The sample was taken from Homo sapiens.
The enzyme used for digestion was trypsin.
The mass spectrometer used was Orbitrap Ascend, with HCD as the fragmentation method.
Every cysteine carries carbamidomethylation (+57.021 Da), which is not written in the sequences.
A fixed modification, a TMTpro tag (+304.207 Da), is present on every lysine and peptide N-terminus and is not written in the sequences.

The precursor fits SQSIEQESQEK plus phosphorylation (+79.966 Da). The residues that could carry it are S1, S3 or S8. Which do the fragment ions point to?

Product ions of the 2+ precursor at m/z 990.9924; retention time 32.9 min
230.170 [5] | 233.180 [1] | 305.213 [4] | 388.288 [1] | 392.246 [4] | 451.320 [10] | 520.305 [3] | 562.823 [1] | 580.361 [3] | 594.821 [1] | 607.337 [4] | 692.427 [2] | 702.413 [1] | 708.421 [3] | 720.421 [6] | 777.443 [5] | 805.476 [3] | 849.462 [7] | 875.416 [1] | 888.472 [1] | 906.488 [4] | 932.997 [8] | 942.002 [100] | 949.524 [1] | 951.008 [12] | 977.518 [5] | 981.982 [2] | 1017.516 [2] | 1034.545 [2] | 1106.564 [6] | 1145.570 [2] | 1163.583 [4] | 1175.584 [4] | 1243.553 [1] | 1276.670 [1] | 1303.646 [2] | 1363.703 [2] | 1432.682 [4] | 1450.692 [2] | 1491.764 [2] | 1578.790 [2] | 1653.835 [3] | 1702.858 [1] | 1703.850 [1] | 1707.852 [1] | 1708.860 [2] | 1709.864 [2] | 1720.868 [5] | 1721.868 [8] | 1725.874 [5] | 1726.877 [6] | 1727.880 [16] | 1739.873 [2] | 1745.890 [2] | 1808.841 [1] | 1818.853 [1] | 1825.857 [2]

site: S8 | peptide: SQSIEQES(+79.97)QEK. Evidence: b4 at 720.421, b5 at 849.462 and b7 at 1106.564. Fits S8. Does not fit S3. S8 fits b4 at 720.421, b5 at 849.462 and b7 at 1106.564; the alternative, S1, fails to.

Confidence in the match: high, 99%
Assigned peaks: [(305.213, "intact tag"), (392.246, "b1"), (451.320, "y1"), (520.305, "b2"), (580.361, "y2"), (607.337, "b3"), (692.427, "a4"), (702.413, "b4-H2O"), (708.421, "y3"), (720.421, "b4"), (777.443, "y4-H3PO4"), (849.462, "b5"), (875.416, "y4"), (906.488, "y5-H3PO4"), (942.002, "p-H3PO4²⁺"), (949.524, "a6"), (977.518, "b6"), (981.982, "p-H2O²⁺"), (1034.545, "y6-H3PO4"), (1106.564, "b7"), (1163.583, "y7-H3PO4"), (1175.584, "b8-H3PO4"), (1243.553, "y7-H2O"), (1276.670, "y8-H3PO4"), (1303.646, "b9-H3PO4"), (1363.703, "y9-H3PO4"), (1432.682, "b10-H3PO4"), (1491.764, "y10-H3PO4")]